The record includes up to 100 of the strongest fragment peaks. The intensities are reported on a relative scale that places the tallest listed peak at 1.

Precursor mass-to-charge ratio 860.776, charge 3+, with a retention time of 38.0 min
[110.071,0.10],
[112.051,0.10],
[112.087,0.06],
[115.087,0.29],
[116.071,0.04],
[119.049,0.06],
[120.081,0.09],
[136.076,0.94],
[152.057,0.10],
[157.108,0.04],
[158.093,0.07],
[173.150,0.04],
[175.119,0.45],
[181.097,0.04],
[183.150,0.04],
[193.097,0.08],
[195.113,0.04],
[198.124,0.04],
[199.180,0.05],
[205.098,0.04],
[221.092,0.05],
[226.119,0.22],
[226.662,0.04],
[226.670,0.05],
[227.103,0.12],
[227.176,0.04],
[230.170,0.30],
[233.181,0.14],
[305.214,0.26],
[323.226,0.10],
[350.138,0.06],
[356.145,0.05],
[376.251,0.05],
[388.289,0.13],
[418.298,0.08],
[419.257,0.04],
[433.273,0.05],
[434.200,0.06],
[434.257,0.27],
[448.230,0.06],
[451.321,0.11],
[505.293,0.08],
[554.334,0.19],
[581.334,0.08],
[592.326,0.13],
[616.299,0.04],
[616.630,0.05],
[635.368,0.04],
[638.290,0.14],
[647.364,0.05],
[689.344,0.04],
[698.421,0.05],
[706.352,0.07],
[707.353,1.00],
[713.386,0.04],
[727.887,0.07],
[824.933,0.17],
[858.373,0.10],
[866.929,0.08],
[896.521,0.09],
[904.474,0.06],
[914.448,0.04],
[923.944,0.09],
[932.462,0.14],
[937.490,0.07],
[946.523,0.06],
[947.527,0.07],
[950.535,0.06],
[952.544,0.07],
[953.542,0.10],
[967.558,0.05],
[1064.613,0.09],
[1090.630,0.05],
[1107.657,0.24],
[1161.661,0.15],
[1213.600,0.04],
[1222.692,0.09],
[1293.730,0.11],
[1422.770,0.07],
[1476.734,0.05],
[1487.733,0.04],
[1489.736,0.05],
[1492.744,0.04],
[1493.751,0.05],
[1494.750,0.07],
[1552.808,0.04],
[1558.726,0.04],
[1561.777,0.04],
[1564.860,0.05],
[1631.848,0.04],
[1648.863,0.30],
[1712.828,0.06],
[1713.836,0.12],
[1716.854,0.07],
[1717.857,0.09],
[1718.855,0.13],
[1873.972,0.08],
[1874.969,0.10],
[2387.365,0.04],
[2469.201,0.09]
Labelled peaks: 175.119 = y1 +R, 448.230 = y3 +SW, 1107.657 = y7, 554.334 = y7²⁺, 1222.692 = y8 +D, 1293.730 = y9 +A, 647.364 = y9²⁺, 1422.770 = y10 +E, 1648.863 = y12 +PE, 824.933 = y12²⁺, 1873.972 = y14 +PQ, 937.490 = y14²⁺, 434.257 = b1 +(tmtpro)-E, 505.293 = b2 +A, 592.326 = b3 +S, 707.353 = b4 +D, 932.462 = b6 +PQ, 157.108 = y1-H2O, 158.093 = y1-NH3, 1090.630 = y7-NH3, 1631.848 = y12-NH3, 689.344 = b4-H2O, 914.448 = b6-H2O, 904.474 = a6, 356.145 = internal-PEE, 112.087 = imm(R-NH3), 305.214 = tag ion, 1874.969 = y14 iso1
Potential peptides:
1) (tmtpro)-EASDPQPEEADGGLK(tmtpro)SWR (0.99)
Modifications: a TMTpro tag on the N-terminus and a TMTpro tag on K15
Chemical formula: C99[13C]14H176N26[15N]4O38
Share of listed intensity explained: 40%
Bond coverage: 11 of 17
Protein's organism: Homo sapiens
Measured neutral mass: 2579.306 Da
Stretches of unproven order: P5-Q6, P7-E8, G12-K15, S16-W17

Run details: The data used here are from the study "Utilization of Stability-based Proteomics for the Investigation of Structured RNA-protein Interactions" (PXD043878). Material from Homo sapiens was analysed. Experimental condition: strain: LNCaP; material: nuclear lysate. Digestion: trypsin. For these measurements the instrument was Orbitrap Exploris 480 and fragmentation was done by HCD.